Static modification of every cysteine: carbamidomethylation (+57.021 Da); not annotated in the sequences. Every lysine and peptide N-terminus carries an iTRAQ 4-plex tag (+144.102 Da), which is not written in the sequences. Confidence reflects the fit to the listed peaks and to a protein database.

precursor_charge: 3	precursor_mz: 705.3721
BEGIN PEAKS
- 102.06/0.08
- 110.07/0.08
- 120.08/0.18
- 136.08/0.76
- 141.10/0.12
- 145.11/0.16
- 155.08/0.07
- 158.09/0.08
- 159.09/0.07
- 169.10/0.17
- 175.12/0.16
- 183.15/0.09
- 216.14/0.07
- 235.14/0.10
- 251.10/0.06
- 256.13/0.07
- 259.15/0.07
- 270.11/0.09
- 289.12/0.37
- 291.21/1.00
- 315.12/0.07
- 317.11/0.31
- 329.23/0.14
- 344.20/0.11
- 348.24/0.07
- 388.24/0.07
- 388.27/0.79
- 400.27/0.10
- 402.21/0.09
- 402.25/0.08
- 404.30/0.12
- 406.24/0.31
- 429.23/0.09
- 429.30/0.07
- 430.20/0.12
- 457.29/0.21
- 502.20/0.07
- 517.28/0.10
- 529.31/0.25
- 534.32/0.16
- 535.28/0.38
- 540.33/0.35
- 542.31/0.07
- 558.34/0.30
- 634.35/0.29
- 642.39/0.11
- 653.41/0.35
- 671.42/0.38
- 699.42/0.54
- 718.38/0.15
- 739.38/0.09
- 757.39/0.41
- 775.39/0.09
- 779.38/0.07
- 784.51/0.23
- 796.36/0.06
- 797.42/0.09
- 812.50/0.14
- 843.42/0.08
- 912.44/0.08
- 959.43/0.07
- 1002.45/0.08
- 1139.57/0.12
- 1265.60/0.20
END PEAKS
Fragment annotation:
y(1) 291.21
y(2) 406.24
y(3) 535.28
y(4) 634.35
y(5) 797.42
y(6) 912.44
b(1) 216.14
b(2) 344.20
b(3) 457.29
b(4) 558.34
b(5) 671.42
b(6) 784.51
y(2)-H2O 388.24
y(3)-H2O 517.28
b(4)-H2O 540.33
b(5)-H2O 653.41
a(3) 429.30
imm. E 102.06
imm. Y 136.08
whole tag 145.11
Rank 1: AQLTLLGTEMDYVEDK
Match confidence: confident, 99%
Calculated monoisotopic mass: 2113.0857 Da
Share of listed intensity explained: 45%
Backbone bonds with an ion: 12 of 15

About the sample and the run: The biological material was derived from Mus musculus. Experimental condition: material: sperm; itraq mix: Cmtm4 knockout and wild type. The protease used was trypsin. Acquired on Q Exactive.